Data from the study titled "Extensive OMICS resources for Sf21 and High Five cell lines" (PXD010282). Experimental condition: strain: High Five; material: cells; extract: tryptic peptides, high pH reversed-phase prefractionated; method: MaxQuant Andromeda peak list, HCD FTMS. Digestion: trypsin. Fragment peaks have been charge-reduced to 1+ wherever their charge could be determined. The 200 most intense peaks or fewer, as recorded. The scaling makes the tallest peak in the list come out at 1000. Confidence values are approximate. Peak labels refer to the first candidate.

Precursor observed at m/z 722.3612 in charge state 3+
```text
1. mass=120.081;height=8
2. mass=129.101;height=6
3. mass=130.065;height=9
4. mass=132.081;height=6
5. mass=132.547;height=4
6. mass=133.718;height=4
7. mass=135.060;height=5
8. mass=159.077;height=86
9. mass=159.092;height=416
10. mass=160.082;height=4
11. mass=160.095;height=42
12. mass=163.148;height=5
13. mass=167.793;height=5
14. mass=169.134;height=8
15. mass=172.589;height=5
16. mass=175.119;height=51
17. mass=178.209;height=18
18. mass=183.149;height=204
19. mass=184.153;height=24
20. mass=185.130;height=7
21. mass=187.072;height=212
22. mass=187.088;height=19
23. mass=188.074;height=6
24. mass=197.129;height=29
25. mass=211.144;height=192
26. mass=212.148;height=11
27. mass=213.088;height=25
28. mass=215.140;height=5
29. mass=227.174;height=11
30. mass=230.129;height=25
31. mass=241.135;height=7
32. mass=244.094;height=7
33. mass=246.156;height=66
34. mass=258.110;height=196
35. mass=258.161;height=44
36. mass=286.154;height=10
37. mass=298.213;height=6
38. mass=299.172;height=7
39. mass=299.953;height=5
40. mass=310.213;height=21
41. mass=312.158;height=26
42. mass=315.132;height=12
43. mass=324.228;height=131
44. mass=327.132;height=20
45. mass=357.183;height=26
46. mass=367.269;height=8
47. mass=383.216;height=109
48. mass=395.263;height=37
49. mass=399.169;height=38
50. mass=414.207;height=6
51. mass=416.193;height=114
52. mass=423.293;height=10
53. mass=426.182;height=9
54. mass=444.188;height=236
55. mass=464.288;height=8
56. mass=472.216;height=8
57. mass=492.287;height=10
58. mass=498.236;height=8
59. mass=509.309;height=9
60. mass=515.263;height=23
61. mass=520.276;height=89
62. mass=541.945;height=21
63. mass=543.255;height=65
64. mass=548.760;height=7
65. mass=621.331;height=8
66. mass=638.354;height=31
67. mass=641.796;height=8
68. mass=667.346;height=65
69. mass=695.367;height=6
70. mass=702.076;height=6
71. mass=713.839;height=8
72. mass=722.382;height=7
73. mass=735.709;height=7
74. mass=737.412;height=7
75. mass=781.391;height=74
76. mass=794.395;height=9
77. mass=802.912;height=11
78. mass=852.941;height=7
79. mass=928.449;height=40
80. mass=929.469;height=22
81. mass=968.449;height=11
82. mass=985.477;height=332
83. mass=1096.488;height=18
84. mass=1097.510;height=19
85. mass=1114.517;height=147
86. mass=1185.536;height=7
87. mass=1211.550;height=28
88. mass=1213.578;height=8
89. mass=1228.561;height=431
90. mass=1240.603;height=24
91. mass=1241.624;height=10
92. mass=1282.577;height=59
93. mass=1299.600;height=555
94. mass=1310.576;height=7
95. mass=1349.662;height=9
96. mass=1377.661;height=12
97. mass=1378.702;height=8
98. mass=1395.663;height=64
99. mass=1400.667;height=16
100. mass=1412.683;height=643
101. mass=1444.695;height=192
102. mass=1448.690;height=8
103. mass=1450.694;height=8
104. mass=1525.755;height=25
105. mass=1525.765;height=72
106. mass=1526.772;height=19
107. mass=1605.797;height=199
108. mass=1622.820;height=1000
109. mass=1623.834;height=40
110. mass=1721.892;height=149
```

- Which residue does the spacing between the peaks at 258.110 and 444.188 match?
  Gap 186.078: tryptophan (W), residue mass 186.079.

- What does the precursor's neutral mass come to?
  2164.062 Da [(m/z − 1.00728) × 3].

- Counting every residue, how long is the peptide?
  Peptide length = 19 residues.

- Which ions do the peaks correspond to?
  175.119 [y1 +R] | 246.156 [y2 +A] | 383.216 [y3 +H] | 520.276 [y4 +H] | 667.346 [y5 +F] | 781.391 [y6 +N] | 928.449 [y7 +F] | 985.477 [y8 +G] | 1114.517 [y9 +E] | 1228.561 [y10 +N] | 1299.600 [y11 +A] | 1412.683 [y12 +L] | 1525.765 [y13 +I] | 1622.820 [y14 +P] | 1721.892 [y15 +V] | 187.072 [b2 +DA] | 258.110 [b3 +A] | 444.188 [b4 +W] | 543.255 [b5 +V] | 968.449 [y8-NH3] | 548.760 [y9-H2O^2] | 1282.577 [y11-NH3] | 641.796 [y11-NH3^2] | 1395.663 [y12-NH3] | 1605.797 [y14-NH3] | 802.912 [y14-H2O^2] | 852.941 [y15-NH3^2] | 426.182 [b4-H2O] | 159.077 [a2] | 416.193 [a4] | 515.263 [a5] | 169.134 [int(VP-CO)] | 183.149 [int(PI-CO)] | 185.130 [int(LA)] | 197.129 [int(VP)] | 211.144 [int(PI)] | 227.174 [int(IL)] | 244.094 [int(NE)] | 258.161 [int(WV-CO)] | 286.154 [int(WV)] | 298.213 [int(ILA)] | 299.172 [int(LAN)] | 310.213 [int(VPI)] | 315.132 [int(ANE)] | 324.228 [int(PIL)] | 395.263 [int(PILA)] | 509.309 [int(PILAN)] | 638.354 [int(PILANE)] | 120.081 [immonium F] | 159.092 [immonium W] | 160.095 [immonium W M+1] | 184.153 [int(PI-CO) M+1] | 188.074 [b2 M+1] | 212.148 [int(PI) M+1] | 1526.772 [y13 M+1] | 1623.834 [y14 M+1]

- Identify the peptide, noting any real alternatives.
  {"DAAWVPILANEGFNFHHAR": "confident, 99%"}

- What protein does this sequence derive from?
  Nudix hydrolase 8-like (LOC113492174, A0A7E5VAM1, Trichoplusia ni), residues 57 to 75.

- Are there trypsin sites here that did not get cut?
  It has none.